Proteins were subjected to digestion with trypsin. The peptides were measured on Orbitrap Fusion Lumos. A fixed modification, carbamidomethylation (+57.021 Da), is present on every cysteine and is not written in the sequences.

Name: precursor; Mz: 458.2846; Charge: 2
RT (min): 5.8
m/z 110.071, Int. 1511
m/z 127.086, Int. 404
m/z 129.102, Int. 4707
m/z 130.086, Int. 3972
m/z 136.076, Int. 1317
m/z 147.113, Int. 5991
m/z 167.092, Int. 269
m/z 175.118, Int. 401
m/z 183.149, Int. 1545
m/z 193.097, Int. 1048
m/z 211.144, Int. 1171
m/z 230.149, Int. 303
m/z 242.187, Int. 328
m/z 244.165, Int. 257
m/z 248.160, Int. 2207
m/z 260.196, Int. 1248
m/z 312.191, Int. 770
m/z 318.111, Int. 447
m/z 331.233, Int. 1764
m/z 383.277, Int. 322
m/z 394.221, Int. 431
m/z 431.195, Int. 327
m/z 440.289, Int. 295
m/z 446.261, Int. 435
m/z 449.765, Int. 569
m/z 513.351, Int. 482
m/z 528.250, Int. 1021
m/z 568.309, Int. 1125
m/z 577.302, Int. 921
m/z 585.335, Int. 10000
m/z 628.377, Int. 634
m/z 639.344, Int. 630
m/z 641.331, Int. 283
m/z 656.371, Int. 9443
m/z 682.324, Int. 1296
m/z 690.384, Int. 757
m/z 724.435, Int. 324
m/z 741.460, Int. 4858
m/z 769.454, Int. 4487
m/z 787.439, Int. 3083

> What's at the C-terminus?
Lysine, K.

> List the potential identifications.
RLISDALK
Assignment confidence: secure, 99%

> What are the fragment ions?
y1-H2O 129.102
y1-NH3 130.086
y1 147.113
y2-H2O 242.187
y2 260.196
y3 331.233
b3 383.277
y4 446.261
b5-NH3 568.309
b5 585.335
a6 628.377
b6-NH3 639.344
b6 656.371
a7 741.460
b7 769.454